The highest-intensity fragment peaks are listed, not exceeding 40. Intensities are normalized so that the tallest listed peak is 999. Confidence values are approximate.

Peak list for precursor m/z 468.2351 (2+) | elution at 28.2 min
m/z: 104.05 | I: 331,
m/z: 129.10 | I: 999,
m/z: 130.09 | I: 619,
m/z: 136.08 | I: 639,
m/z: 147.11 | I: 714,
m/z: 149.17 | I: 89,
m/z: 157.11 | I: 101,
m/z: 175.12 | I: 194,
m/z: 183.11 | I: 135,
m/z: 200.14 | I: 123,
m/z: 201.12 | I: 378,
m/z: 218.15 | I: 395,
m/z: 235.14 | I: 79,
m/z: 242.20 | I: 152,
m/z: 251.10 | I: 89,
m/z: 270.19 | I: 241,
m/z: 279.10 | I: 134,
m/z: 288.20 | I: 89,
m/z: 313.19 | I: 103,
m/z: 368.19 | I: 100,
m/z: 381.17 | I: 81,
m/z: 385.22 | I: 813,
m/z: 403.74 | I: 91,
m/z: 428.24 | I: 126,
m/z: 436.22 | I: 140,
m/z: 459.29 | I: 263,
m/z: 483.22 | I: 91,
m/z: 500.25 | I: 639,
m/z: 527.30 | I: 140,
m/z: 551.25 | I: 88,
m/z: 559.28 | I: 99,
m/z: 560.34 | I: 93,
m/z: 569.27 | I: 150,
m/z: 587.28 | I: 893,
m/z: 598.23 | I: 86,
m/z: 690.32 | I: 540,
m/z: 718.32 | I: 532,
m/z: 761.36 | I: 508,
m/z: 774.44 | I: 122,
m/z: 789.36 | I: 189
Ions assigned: 147.11 is y1 | 218.15 is y2 | 436.22 is y4 | 551.25 is y5 | 270.19 is b2 | 385.22 is b3 | 500.25 is b4 | 587.28 is b5 | 718.32 is b6 | 789.36 is b7 | 129.10 is y1-H2O | 130.09 is y1-NH3 | 200.14 is y2-H2O | 201.12 is y2-NH3 | 368.19 is b3-NH3 | 483.22 is b4-NH3 | 569.27 is b5-H2O | 242.20 is a2 | 559.28 is a5 | 690.32 is a6 | 761.36 is a7 | 104.05 is immonium M
Peptide candidates:
1) RIN(deam)DSMAK | 99%
Modified residues: deamidation on N3
Elemental formula: C37H66N12O14S
Theoretical neutral mass: 934.4542 Da
Error: +1.5 ppm
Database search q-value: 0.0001
Protein: Nucleotide sugar dehydrogenase (wbtE, D5RFH2)
Location: 287-294
Species: Fusobacterium nucleatum
Neutral mass: 934.456 Da

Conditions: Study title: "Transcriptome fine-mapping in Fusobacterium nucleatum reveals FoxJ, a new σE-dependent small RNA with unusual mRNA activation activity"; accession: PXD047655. Origin (species): Fusobacterium nucleatum subsp. nucleatum ATCC 23726. The sample: strain: ATCC 23726; material: cells; genome: NZ_CP028109.1. For digestion, trypsin was used. Mass spectrometer Orbitrap Fusion, fragmentation HCD.